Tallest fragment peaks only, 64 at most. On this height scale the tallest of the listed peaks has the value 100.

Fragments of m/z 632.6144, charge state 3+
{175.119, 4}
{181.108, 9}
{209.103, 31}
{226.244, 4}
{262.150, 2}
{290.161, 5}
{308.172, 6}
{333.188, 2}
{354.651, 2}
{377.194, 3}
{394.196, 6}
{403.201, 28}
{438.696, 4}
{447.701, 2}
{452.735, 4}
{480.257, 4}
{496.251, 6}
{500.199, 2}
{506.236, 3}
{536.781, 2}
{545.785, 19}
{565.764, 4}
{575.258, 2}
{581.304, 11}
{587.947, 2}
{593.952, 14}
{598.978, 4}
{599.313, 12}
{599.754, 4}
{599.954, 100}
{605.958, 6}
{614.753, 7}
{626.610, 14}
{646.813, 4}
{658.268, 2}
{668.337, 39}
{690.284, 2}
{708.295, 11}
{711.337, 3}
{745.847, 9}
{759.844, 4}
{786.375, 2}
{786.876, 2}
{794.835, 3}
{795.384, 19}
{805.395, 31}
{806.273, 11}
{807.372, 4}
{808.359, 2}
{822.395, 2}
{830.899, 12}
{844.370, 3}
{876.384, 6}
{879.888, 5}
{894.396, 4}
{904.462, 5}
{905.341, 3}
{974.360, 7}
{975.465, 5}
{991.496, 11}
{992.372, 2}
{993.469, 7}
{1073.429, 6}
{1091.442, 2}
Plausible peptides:
- HAVS[Phospho]ESDVSVHSTFASR, secure
Elemental formula: C76H119N24O31P
Calculated monoisotopic mass: 1894.8211 Da
Backbone bonds with an ion: 15 of 16
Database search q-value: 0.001
Order not shown by the fragments: S6-D7
Matched peaks:
{175.119, 4} "y1"
{181.108, 9} "a2"
{209.103, 31} "b2"
{226.244, 4} "unknown"
{262.150, 2} "y2"
{290.161, 5} "b3-18"
{308.172, 6} "b3"
{333.188, 2} "y3"
{354.651, 2} "b7-98(2+)"
{377.194, 3} "b4-98"
{394.196, 6} "y7-18(2+)"
{403.201, 28} "y7(2+)"
{438.696, 4} "unknown"
{447.701, 2} "b9-98(2+)"
{452.735, 4} "y8(2+)"
{480.257, 4} "y4"
{496.251, 6} "y9(2+)"
{500.199, 2} "unknown"
{506.236, 3} "b5-98"
{536.781, 2} "y10-18(2+)"
{545.785, 19} "y10(2+)"
{565.764, 4} "b11-98(2+)"
{575.258, 2} "unknown"
{581.304, 11} "y5"
{587.947, 2} "unknown"
{593.952, 14} "unknown"
{598.978, 4} "unknown"
{599.313, 12} "unknown"
{599.754, 4} "unknown"
{599.954, 100} "p-98(3+)"
{605.958, 6} "unknown"
{614.753, 7} "b11(2+)"
{626.610, 14} "p-18(3+)"
{646.813, 4} "y12(2+)"
{658.268, 2} "b12(2+)"
{668.337, 39} "y6"
{690.284, 2} "unknown"
{708.295, 11} "b7-98"
{711.337, 3} "y13(2+)"
{745.847, 9} "y14-98(2+)"
{759.844, 4} "unknown"
{786.375, 2} "unknown"
{786.876, 2} "unknown"
{794.835, 3} "y14(2+)"
{795.384, 19} "y15-98(2+)"
{805.395, 31} "y7"
{806.273, 11} "b7"
{807.372, 4} "unknown"
{808.359, 2} "unknown"
{822.395, 2} "unknown"
{830.899, 12} "y16-98(2+)"
{844.370, 3} "y15(2+)"
{876.384, 6} "unknown"
{879.888, 5} "y16(2+)"
{894.396, 4} "b9-98"
{904.462, 5} "y8"
{905.341, 3} "b8"
{974.360, 7} "b9-18"
{975.465, 5} "unknown"
{991.496, 11} "y9"
{992.372, 2} "b9"
{993.469, 7} "b10-98"
{1073.429, 6} "b10-18"
{1091.442, 2} "b10"

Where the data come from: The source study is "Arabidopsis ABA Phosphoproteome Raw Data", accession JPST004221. The sample originates from Arabidopsis thaliana. The sample: strain: Col-0; genotype: wild type; material: root; treatment: abscisic acid (ABA); dose: 50 µM; time: 0 min; extract: phosphopeptide enrichment (HAMMOC). Enzymatic digestion was performed using trypsin. The instrument was Q Exactive, and the fragmentation method was HCD.